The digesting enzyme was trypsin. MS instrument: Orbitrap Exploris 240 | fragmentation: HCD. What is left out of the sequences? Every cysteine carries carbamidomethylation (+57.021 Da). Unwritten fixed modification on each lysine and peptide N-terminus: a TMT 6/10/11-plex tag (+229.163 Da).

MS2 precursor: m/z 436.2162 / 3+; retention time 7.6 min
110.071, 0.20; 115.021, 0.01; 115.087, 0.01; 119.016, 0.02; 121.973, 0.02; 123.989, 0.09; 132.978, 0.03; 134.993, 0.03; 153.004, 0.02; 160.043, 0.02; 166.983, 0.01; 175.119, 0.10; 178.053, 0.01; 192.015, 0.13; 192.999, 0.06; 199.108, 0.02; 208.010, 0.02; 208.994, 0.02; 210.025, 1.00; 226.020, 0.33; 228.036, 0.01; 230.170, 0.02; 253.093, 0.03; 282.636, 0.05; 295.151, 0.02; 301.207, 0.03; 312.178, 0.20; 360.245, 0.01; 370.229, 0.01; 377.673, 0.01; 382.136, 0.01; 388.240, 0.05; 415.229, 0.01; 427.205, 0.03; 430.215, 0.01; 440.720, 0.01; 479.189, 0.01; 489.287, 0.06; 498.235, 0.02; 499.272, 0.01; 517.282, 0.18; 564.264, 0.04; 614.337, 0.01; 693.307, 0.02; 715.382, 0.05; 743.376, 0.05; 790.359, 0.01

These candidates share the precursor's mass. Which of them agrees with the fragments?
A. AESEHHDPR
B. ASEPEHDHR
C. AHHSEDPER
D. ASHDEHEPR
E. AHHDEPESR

B: ASEPEHDHR. Matching b and y ions: 4 for A, 14 for B, 2 for C, 3 for D and 2 for E.

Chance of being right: 99%
Marked peaks: 175.119 [y1], 312.178 [y2], 427.205 [y3], 564.264 [y4], 282.636 [y4++], 693.307 [y5], 790.359 [y6], 301.207 [b1], 388.240 [b2], 517.282 [b3], 614.337 [b4], 743.376 [b5], 440.720 [b6++], 498.235 [b7++], 295.151 [y2-NH3], 370.229 [b2-H2O], 499.272 [b3-H2O], 360.245 [a2], 489.287 [a3], 715.382 [a5], 430.215 [p-H2O+++], 382.136 [int(EHD)], 479.189 [int(PEHD)], 110.071 [imm(H)], 230.170 [whole tag]